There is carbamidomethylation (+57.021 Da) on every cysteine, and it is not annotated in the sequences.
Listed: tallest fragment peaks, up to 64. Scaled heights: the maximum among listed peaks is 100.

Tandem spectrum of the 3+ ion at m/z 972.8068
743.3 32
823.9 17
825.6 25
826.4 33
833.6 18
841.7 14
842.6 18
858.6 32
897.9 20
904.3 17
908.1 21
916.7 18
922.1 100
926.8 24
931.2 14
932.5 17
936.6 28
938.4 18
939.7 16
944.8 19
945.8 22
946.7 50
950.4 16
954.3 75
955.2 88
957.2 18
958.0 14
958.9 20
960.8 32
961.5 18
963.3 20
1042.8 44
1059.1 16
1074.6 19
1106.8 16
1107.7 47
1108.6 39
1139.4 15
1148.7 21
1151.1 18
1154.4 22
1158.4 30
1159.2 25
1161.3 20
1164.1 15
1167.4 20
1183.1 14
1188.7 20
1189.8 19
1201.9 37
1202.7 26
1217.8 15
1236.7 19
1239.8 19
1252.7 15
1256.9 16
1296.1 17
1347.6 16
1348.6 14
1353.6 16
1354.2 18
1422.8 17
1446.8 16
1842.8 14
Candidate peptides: {"PLDSTSTMLQPWIVGEEHYETAQGVK": "90%"}
PTMs: none
Formula: C129H198N32O43S
Monoisotopic mass: 2915.4011 Da
Precursor error: -0.9 ppm
Share of listed intensity explained: 31%
Bonds covered: 12 of 25
Observed mass: 2915.399 Da
Assigned peaks: 833.6 b8, 922.1 y16++, 946.7 b9, 1042.8 y18++, 1074.6 b10, 1107.7 y19++, 1148.7 b20-H2O++, 1158.4 y20++, 1161.3 y10, 1201.9 y21++, 1252.7 y22++, 1296.1 y23++, 1347.6 y12, 1348.6 y12 isotope, 1353.6 y24++, 1446.8 y13, 1842.8 y16

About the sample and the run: The sample comes from Ceratopteris richardii. Recorded for this sample: run type: fraction series; material: frond extract; extract: native extract, size exclusion chromatography. The proteins were cleaved with trypsin. Recorded on Orbitrap Fusion. Fragment masses are of low resolution, good to about 0.5 m/z.